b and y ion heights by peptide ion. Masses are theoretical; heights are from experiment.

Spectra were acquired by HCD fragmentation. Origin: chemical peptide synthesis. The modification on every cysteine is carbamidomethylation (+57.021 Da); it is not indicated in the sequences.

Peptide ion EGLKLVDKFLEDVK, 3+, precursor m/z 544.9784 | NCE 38
147.113 62 y1
187.071 12 b2
246.181 100 y2
300.155 4 b3
302.171 1 y5 2+
361.208 14 y3
375.705 1 y6 2+
428.250 4 b4
439.753 3 y7 2+
490.251 22 y4
497.266 2 y8 2+
515.800 3 b9 2+
541.334 11 b5
546.800 2 y9 2+
572.342 1 b10 2+
603.335 41 y5
603.342 41 y10 2+
636.864 1 b11 2+
640.403 6 b6
667.390 2 y11 2+
694.377 2 b12 2+
723.932 1 y12 2+
750.403 22 y6
752.443 1 y13 2+
755.430 6 b7
878.498 3 y7
883.525 2 b8
993.525 4 y8
1030.593 1 b9
1092.594 2 y9
1205.678 1 y10

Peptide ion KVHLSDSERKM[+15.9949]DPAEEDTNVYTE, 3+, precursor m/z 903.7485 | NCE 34
148.060 35 y1
228.171 8 b2
249.108 100 y2
365.230 23 b3
412.171 12 y3
478.314 18 b4
565.346 3 b5
680.373 17 b6
721.856 32 b12 2+
805.901 8 b14 2+
870.423 17 b15 2+
896.447 7 b8
934.944 11 b16 2+
992.457 17 b17 2+
1042.981 5 b18 2+
1100.003 39 b19 2+
1149.537 13 b20 2+
1442.706 6 b12

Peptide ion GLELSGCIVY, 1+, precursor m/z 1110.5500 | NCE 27
171.113 13 b2
281.150 5 y2
300.155 30 b3
413.239 18 b4
500.271 15 b5
557.293 17 b6
717.324 71 b7
830.408 100 b8
929.476 63 b9

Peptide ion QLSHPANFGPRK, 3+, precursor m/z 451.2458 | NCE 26
147.113 5 y1
229.148 3 y4 2+
242.150 3 b2
302.682 11 y5 2+
359.703 9 y6 2+
400.267 18 y3
443.748 100 y8 2+
448.225 31 b8 2+
457.288 39 y4
466.241 2 b4
512.278 7 y9 2+
555.794 26 y10 2+
603.312 2 b11 2+
604.357 19 y5
612.336 9 y11 2+
718.399 32 y6
789.437 10 y7
886.489 31 y8

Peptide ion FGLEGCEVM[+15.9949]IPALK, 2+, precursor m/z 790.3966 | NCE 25
147.113 9 y1
205.097 12 b2
260.197 6 y2
318.181 20 b3
331.234 5 y3
428.287 100 y4
447.224 23 b4
504.245 3 b5
538.778 2 y9 2+
541.371 13 y5
567.288 3 y10 2+
631.810 11 y11 2+
664.276 4 b6
688.352 17 y12 2+
688.406 23 y6
716.862 9 y13 2+
787.475 19 y7
793.319 6 b7
892.387 8 b8
916.517 20 y8
1039.422 12 b9
1076.548 21 y9
1133.569 73 y10
1152.506 32 b10
1249.559 1 b11
1262.612 27 y11
1320.596 4 b12
1375.696 1 y12
1432.717 1 y13
1433.680 6 b13